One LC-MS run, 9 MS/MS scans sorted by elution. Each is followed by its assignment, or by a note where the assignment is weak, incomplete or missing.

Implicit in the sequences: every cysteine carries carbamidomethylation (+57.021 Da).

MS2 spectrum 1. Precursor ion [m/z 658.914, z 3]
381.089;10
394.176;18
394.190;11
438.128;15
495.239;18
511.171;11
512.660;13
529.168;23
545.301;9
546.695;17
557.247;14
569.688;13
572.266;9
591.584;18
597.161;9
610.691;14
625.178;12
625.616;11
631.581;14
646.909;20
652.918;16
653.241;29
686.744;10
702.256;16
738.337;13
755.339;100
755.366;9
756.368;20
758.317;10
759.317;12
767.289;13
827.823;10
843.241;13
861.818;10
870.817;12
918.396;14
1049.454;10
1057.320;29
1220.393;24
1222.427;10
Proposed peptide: DTY[Phospho]HPM[Oxidation]SEYPTYHTH (tentative, 55%); DT[Phospho]YHPM[Oxidation]SEYPTYHTH (speculative, 10%)
Fragment ions (top candidate): 394.190: y3, 529.168: b8(2+), 557.247: y4, 597.161: b4, 610.691: b9(2+), 625.178: internal Y[Phospho]HPM[Oxidation], 652.918: parent-H2O(3+), 653.241: parent-NH3(3+), 755.339: y6, 758.317: y12(2+), 870.817: y13-H2O(2+), 918.396: y7, 1057.320: b8, 1220.393: b9

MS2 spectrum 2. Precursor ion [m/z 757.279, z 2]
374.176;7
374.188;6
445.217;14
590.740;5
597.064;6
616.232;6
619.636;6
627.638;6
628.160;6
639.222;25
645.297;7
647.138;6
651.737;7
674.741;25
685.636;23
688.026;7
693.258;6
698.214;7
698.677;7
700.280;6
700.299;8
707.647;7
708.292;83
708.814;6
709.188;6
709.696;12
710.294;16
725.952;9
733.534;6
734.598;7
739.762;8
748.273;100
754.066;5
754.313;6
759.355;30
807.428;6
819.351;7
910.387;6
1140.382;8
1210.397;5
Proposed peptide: EREDS[Phospho]GDAEAHAF (fair, 75%)
Fragment ions: 445.217: y4, 639.222: b11(2+), 645.297: y6, 674.741: b12(2+), 708.292: parent-H3PO4(2+), 748.273: parent-H2O(2+), 1140.382: b10, 1210.397: y11-H2O

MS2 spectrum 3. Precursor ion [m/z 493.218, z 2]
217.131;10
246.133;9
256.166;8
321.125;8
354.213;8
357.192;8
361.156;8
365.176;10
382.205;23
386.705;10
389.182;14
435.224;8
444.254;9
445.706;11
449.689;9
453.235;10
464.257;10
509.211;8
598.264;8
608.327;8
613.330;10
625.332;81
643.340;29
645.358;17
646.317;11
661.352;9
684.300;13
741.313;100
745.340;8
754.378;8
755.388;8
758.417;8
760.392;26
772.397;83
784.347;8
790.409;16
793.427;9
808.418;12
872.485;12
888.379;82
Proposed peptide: PFGSVSS[Phospho]PK (fair, 75%); PFGSVS[Phospho]SPK (speculative, 25%)
Fragment ions (top candidate): 217.131: a2, 389.182: b4, 643.340: y7-H3PO4, 684.300: y6, 741.313: y7, 790.409: y8-H3PO4, 888.379: y8

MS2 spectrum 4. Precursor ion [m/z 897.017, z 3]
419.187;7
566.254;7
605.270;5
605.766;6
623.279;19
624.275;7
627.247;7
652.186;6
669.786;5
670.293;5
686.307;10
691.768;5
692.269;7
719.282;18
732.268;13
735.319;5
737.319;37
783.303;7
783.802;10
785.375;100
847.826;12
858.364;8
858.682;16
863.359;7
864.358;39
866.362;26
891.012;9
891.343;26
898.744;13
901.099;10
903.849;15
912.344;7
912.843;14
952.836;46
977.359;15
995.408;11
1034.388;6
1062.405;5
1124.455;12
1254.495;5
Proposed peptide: IDRGEDVPS[Phospho]EEEEEEENGFEDR (firm, 99%)
Fragment ions: 419.187: y3, 566.254: y4, 605.270: y5-H2O, 623.279: y5, 627.247: y10(2+), 652.186: internal PS[Phospho]EEE, 669.786: b12-H3PO4(2+), 670.293: b12-H3PO4(2+) M+1, 686.307: b6, 691.768: y11(2+), 692.269: y11(2+) M+1, 737.319: y6, 783.303: b13(2+), 783.802: b13(2+) M+1, 785.375: b7, 847.826: b14(2+), 863.359: b15-H3PO4(2+), 864.358: parent-H3PO4(3+), 866.362: y7, 891.012: parent-H2O(3+), 891.343: parent-NH3(3+), 912.344: b15(2+), 912.843: b15(2+) M+1, 952.836: y15(2+), 995.408: y8, 1062.405: b18(2+), 1124.455: y9

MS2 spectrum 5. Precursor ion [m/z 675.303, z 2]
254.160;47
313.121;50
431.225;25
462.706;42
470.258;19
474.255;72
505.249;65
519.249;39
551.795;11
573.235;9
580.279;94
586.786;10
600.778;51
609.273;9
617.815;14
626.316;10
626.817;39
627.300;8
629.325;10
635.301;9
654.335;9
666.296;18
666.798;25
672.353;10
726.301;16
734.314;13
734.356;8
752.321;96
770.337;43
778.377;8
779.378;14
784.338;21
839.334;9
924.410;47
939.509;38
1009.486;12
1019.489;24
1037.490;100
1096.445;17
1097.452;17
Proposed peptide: RPHT[Phospho]PTPGIYM (firm, 99%)
Fragment ions: 254.160: b2, 313.121: y2, 431.225: internal PGIY, 462.706: b8(2+), 470.258: b9-H3PO4(2+), 474.255: b4-H3PO4, 519.249: b9(2+), 551.795: b10-H3PO4(2+), 580.279: y5, 600.778: b10(2+), 626.316: parent-H3PO4(2+), 629.325: internal PTPGIY, 666.296: parent-H2O(2+), 666.798: parent-NH3(2+), 672.353: b6-H3PO4, 752.321: b6-H2O, 770.337: b6, 778.377: y7, 924.410: b8, 939.509: b9-H3PO4, 1019.489: b9-H2O, 1037.490: b9, 1096.445: y9, 1097.452: y9 M+1

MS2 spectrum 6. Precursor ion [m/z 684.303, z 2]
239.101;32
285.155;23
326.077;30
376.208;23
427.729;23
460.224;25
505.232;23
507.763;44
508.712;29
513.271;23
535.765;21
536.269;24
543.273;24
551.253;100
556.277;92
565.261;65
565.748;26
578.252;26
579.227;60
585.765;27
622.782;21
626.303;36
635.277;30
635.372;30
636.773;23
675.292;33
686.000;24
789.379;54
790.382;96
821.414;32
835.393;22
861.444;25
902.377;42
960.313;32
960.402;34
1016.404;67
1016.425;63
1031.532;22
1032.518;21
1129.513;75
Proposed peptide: GTS[Phospho]PRPPEGGLGY (tentative, 45%)
Fragment ions: 239.101: y2, 285.155: internal GGLG, 326.077: b3, 508.712: b10(2+), 556.277: y11-H3PO4(2+), 565.261: b11(2+), 579.227: b5, 675.292: parent-H2O(2+), 789.379: y8, 902.377: b8, 1016.425: b10, 1031.532: b11-H3PO4, 1129.513: b11

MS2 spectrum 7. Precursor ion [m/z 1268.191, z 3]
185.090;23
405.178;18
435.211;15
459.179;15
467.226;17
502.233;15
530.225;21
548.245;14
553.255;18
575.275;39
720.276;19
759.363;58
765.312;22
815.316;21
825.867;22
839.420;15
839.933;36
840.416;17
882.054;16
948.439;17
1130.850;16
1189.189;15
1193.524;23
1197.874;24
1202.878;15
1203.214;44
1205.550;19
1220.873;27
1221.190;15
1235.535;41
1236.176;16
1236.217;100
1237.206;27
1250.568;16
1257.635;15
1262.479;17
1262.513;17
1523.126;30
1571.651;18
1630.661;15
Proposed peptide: no confident match

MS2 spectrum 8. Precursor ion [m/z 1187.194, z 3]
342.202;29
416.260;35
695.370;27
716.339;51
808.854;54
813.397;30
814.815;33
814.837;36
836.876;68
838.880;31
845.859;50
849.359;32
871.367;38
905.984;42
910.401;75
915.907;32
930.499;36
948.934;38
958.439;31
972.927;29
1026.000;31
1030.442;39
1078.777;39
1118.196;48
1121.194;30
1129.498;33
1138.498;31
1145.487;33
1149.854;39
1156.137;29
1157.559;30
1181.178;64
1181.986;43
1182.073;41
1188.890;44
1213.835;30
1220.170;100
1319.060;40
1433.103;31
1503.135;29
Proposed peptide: KPATPAEDDEDDDIDLFGS[Dehydrated]DNEEEDKEAAQLR (speculative, 30%); KPATPAEDDEDDDIDLFGSD[Dehydrated]NEEEDKEAAQLR (speculative, 5%)
Fragment ions (top candidate): 342.202: internal IDL, 416.260: y3, 695.370: b7, 716.339: y12(2+), 836.876: y15(2+), 910.401: y16(2+), 930.499: y8, 958.439: y17-NH3(2+), 972.927: b18(2+), 1129.498: y20-H2O(2+), 1138.498: y20(2+), 1181.178: parent-H2O(3+), 1433.103: y25(2+)

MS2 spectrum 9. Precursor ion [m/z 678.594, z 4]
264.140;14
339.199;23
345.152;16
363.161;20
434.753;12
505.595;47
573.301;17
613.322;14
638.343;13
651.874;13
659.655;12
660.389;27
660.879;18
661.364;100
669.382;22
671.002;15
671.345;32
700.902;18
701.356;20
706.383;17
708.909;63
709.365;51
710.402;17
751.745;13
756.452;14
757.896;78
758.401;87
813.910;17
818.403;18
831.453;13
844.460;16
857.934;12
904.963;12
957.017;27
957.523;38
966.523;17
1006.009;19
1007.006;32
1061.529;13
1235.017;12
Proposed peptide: SGFAPLQPQAAEPPPRPKT[Phospho]PEIFR (good, 90%)
Fragment ions: 339.199: internal PLQ, 345.152: b4-H2O, 363.161: b4, 505.595: y12(3+), 573.301: b6, 660.389: y11-H3PO4(2+), 661.364: y5, 671.002: y17(3+), 701.356: b7, 708.909: y12-H3PO4(2+), 709.365: y11(2+), 757.896: y12(2+), 758.401: y12(2+) M+1, 813.910: b16-H2O(2+), 844.460: y15-H3PO4(2+), 857.934: y14(2+), 957.017: y17-H3PO4(2+), 957.523: y17-H3PO4(2+) M+1, 1006.009: y17(2+), 1061.529: y18-NH3(2+)

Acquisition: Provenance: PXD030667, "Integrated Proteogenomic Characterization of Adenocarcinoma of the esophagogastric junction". Species: Homo sapiens. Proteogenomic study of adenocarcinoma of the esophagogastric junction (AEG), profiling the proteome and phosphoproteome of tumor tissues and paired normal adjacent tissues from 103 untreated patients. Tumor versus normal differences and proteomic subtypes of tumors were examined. Tissue ground in liquid nitrogen, Triton X-100 lysis, TCA precipitation, trypsin digestion; IMAC phosphopeptide enrichment for phosphoproteome; nanoElute nanoLC on 25 cm C18 column, timsTOF Pro in PASEF mode. enzyme=trypsin.